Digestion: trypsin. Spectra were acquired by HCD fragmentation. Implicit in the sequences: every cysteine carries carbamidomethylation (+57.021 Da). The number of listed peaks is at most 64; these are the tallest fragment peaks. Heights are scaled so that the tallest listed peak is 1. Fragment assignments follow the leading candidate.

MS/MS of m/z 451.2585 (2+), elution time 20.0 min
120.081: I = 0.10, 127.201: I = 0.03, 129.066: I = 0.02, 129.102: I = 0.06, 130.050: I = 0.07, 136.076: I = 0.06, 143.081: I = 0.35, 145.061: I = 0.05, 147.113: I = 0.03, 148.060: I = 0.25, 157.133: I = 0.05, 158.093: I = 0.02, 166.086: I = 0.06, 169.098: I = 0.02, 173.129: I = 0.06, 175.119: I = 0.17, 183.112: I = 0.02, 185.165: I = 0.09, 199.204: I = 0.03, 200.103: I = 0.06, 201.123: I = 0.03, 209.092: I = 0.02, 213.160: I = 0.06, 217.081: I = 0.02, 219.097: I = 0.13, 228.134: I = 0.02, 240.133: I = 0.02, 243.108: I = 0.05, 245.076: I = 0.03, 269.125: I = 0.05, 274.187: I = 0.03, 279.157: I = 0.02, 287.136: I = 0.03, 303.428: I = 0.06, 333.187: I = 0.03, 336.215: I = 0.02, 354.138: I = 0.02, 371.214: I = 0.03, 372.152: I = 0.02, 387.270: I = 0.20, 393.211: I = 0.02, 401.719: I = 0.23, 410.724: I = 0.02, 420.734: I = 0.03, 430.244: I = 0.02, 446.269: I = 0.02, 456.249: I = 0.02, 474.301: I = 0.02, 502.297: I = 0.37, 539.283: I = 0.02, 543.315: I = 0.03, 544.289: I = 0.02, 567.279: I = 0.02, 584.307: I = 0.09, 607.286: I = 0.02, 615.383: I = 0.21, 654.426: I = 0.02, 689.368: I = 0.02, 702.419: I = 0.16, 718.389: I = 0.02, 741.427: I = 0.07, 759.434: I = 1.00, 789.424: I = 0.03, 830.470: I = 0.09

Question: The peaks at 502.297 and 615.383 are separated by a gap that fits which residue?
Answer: Gap of 113.086 observed, consistent with residue mass 113.084 for leucine or isoleucine (L/I).

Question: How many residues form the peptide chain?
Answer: 9 residues long.

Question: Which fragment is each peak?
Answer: 175.119 [y1], 274.187 [y2], 387.270 [y3], 502.297 [y4], 615.383 [y5], 702.419 [y6], 759.434 [y7], 830.470 [y8], 143.081 [b2], 200.103 [b3], 287.136 [b4], 158.093 [y1-NH3], 741.427 [y7-H2O], 371.214 [y7-H2O++], 269.125 [b4-H2O], 129.066 [AG internal], 145.061 [GS internal], 173.129 [SI-CO internal], 183.112 [SI-H2O internal], 185.165 [IV-CO internal], 201.123 [SI internal], 213.160 [IV internal]

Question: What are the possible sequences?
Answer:
* AAGSIDIVR (0.99)

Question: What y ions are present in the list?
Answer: y1, y2, y3, y4, y5, y6, y7 and y8.

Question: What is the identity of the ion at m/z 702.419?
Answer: m/z 702.419 = y6; the last 6 residues (SIDIVR), charge 1+.